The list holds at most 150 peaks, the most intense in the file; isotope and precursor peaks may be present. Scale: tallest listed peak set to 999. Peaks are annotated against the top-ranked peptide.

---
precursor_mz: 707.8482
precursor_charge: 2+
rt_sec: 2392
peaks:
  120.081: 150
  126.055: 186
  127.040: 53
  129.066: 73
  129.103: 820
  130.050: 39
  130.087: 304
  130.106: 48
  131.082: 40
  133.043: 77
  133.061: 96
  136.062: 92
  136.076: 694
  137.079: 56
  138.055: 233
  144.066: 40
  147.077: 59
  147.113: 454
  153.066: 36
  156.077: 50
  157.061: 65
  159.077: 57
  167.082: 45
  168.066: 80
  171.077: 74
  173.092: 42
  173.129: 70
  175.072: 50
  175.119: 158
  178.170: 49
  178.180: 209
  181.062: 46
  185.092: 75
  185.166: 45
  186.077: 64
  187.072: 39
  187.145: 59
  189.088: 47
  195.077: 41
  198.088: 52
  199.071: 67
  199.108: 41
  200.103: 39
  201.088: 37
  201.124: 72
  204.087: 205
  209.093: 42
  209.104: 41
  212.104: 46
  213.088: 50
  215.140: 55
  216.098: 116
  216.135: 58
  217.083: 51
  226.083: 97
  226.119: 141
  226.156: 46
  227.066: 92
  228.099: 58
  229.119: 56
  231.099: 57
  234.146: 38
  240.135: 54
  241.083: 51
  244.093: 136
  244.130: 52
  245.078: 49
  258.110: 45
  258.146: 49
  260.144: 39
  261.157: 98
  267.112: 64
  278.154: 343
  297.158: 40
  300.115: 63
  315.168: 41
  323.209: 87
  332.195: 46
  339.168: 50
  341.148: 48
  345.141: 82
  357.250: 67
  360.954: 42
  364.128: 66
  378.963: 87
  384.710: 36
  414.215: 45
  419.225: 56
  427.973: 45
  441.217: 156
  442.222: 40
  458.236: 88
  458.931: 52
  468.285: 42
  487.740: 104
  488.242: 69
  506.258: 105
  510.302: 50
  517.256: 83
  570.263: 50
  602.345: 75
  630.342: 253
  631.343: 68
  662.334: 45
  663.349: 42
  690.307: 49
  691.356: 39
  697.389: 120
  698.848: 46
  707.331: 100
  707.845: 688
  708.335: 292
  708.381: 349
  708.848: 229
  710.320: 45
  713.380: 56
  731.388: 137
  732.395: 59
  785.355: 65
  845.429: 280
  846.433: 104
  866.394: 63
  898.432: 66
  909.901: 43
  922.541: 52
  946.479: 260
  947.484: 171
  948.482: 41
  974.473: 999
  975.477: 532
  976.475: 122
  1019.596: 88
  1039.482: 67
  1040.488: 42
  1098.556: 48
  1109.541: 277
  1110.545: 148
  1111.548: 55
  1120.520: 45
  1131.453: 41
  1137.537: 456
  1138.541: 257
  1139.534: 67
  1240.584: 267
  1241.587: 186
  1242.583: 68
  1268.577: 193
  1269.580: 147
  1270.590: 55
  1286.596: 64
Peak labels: 974.47 b8; 129.10 y1-H2O; 136.08 imm(Y); 707.85 p^2; 975.48 b8+i; 1137.54 b9; 147.11 y1; 278.15 y2; 130.09 y1-NH3; 845.43 b7; 1109.54 a9; 1240.58 a10; 946.48 a8; 1138.54 b9+i; 630.34 b5; 1268.58 b10; 1241.59 a10+i; 947.48 a8+i; 441.22 y3; 1110.55 a9+i; 1269.58 b10+i; 731.39 b6; 244.09 int. NE; 976.48 b8+2i; 216.10 int. TN; 846.43 b7+i; 487.74 b8^2; 226.08 int. NE-H2O; 517.26 b4; 345.14 int. TNE; 133.04 a1; 602.35 a5; 201.12 int. TV; 173.13 int. TV-CO; 488.24 b8^2+i; 1242.58 a10+2i; 631.34 b5+i; 1139.53 b9+2i; 898.43 y7; 785.36 y6; 300.12 b2-NH3; 187.15 int. IT-CO; 732.40 b6+i; 713.38 b6-H2O; 137.08 imm(Y)+i; 215.14 int. IT; 1270.59 b10+2i; 1111.55 a9+2i; 198.09 int. TN-H2O; 570.26 y4; 130.11 y1-H2O+i; 1098.56 y9; 414.22 b7-H2O^2; 1120.52 b9-NH3; 948.48 a8+2i; 442.22 y3+i; 260.14 y2-H2O
Likeliest peptide: C[+57.0215]RTVITNEYMK
Est. probability: 0.99
Modifications: carbamidomethylation on C1
Calculated monoisotopic mass: 1413.6745 Da
Explained intensity: 60%
Backbone bonds with an ion: 8 of 10
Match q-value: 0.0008
Cleavage: one end was not made by the enzyme

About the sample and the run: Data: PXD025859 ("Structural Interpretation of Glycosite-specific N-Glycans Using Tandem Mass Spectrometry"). Sample details: organism: Mus musculus; material: brain; treatment: untreated; extract: MAX glycopeptide enrichment. Protease: trypsin. Mass spectrometer: Orbitrap Fusion Lumos. Fragmentation method: HCD.